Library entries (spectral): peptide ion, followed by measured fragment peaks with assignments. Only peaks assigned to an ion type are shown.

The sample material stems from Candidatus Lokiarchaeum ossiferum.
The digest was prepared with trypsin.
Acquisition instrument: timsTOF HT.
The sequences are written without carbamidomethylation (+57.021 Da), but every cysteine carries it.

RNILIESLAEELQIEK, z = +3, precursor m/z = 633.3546
1288.678 = 7 y11
1159.617 = 10 y10
1072.602 = 6 y9
1010.592 = 7 b9
959.508 = 95 y8
939.575 = 14 b8
922.549 = 7 b8-NH3
888.463 = 100 y7
871.440 = 7 y7-NH3
826.480 = 100 b7
809.462 = 25 b7-NH3
808.471 = 38 b7-H2O
759.427 = 56 y6
746.414 = 8 b13-H2O++
741.425 = 8 y6-H2O
739.449 = 63 b6
630.384 = 69 y5
627.684 = 14 precursor-NH3+++
612.375 = 8 y5-H2O
610.402 = 11 b5
505.802 = 10 b9++
497.322 = 37 b4
470.285 = 8 b8++
461.282 = 16 b8-H2O++
413.744 = 17 b7++
404.739 = 8 b7-H2O++
384.231 = 10 b3
380.215 = 7 y6++
276.153 = 7 y2
Probability: 99%

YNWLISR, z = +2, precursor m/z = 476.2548
788.441 = 30 y6
771.410 = 11 y6-NH3
674.402 = 100 y5
560.260 = 5 b4-NH3
488.320 = 50 y4
471.295 = 4 y4-NH3
467.740 = 12 precursor-NH3++
464.195 = 5 b3
375.229 = 37 y3
358.211 = 3 y3-NH3
278.109 = 4 b2
262.149 = 4 y2
261.089 = 4 b2-NH3
Probability: 98%

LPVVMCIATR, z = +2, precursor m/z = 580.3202
1046.551 = 13 y9
949.498 = 51 y8
850.426 = 100 y7
751.360 = 87 y6
620.316 = 41 y5
587.263 = 10 internal PVVMC
523.775 = 89 y9++
460.286 = 3 y4
427.233 = 4 internal PVVM
347.200 = 3 y3
310.213 = 6 b3
211.143 = 5 b2
Probability: 99%

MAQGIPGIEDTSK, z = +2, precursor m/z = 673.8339
1127.559 = 2 y11-NH3
1016.521 = 11 y10
999.492 = 3 y10-NH3
959.505 = 5 y9
846.420 = 100 y8
829.392 = 4 y8-NH3
749.374 = 6 y7
692.351 = 2 y6
665.333 = 6 precursor-NH3++
664.835 = 2 precursor-H2O++
613.282 = 2 internal PGIEDT
579.262 = 2 y5
563.797 = 8 y11-H2O++
512.240 = 2 internal PGIED
501.254 = 5 b5
483.239 = 2 b5-H2O
423.717 = 3 y8++
388.166 = 18 b4
360.168 = 7 a4
Probability: 99%